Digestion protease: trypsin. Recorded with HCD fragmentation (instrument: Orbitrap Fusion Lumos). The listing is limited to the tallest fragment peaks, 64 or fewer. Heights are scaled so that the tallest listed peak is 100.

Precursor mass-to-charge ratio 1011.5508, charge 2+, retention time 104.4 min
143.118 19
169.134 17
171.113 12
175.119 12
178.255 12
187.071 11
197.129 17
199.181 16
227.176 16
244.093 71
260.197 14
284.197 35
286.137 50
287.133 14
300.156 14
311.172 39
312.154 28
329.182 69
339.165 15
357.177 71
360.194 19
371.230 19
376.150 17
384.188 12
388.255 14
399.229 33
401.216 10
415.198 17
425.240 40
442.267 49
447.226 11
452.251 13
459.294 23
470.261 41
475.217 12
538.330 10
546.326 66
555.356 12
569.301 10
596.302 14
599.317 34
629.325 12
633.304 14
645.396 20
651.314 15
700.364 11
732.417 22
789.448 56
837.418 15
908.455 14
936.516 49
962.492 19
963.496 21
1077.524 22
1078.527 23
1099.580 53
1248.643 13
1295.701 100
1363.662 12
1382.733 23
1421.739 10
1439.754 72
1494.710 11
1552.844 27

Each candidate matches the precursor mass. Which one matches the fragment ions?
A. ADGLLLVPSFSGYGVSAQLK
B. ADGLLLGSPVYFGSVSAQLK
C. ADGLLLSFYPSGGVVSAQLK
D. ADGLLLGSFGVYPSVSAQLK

Answer: B

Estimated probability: 99%
Interpreted peaks: [(1295.701, "y12"), (1439.754, "y14"), (244.093, "b3"), (357.177, "b4"), (329.182, "a4"), (546.326, "y5"), (789.448, "y8"), (1099.580, "y10"), (442.267, "y4-17"), (936.516, "y9"), (470.261, "b5"), (284.197, "internal-GLL"), (1552.844, "y15"), (1382.733, "y13"), (459.294, "y4"), (645.396, "y6"), (360.194, "internal-PVY"), (371.230, "y3-17"), (143.118, "internal-GL-28"), (169.134, "internal-PV-28"), (197.129, "internal-PV"), (227.176, "internal-LL"), (199.181, "internal-LL-28"), (651.314, "internal-PVYFGS"), (339.165, "b4-18"), (388.255, "y3"), (260.197, "y2"), (287.133, "internal-SAQ"), (452.251, "b5-18"), (171.113, "internal-GL"), (187.071, "b2"), (447.226, "internal-SPVY"), (1421.739, "y14-18")]
Likely also present: VWELMDAVDSYIPTPER [z=2] - y1 175.119, y3 401.216, b3 415.198, y5 599.317, y8 962.492, y9 1077.524